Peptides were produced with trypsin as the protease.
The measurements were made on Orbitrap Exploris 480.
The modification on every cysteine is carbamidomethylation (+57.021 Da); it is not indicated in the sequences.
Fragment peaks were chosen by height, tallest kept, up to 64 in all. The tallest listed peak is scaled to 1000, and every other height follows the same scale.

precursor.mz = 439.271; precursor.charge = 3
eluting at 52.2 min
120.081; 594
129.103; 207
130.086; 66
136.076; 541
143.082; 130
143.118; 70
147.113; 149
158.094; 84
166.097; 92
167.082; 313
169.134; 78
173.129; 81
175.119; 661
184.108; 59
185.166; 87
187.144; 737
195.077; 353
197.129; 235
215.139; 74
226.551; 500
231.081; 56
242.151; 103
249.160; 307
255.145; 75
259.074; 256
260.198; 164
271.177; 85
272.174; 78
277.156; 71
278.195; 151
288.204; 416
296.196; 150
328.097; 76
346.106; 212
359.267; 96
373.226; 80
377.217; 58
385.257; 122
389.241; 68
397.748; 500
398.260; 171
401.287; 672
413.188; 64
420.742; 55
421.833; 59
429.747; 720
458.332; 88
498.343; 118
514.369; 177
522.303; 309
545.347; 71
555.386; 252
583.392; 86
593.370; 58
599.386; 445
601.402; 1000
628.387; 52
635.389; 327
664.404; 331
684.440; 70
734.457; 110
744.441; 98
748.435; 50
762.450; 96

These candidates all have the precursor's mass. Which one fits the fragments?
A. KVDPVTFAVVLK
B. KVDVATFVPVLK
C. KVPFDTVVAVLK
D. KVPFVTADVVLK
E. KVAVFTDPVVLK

Option E, KVAVFTDPVVLK. How many b and y ions does each candidate match? 6 for A, 5 for B, 3 for C, 6 for D and 8 for E.

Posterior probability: 99%
Fragment ions: y1 +K (147.113), y2 +L (260.198), y3 +V (359.267), y4 +V (458.332), y5 +P (555.386), y5^2 (278.195), b5 (545.347), b8^2 +TDP (429.747), y1-H2O (129.103), y1-NH3 (130.086), b6-H2O (628.387), b8-H2O^2 (420.742), Imm-F (120.081)
Likely co-fragmented peptide: LYTILPR/2 at m/z 438.27, with y1 (175.119), y2 (272.174), b2 (277.156), y3 (385.257), y4 (498.343), y5 (599.386), y6 (762.450)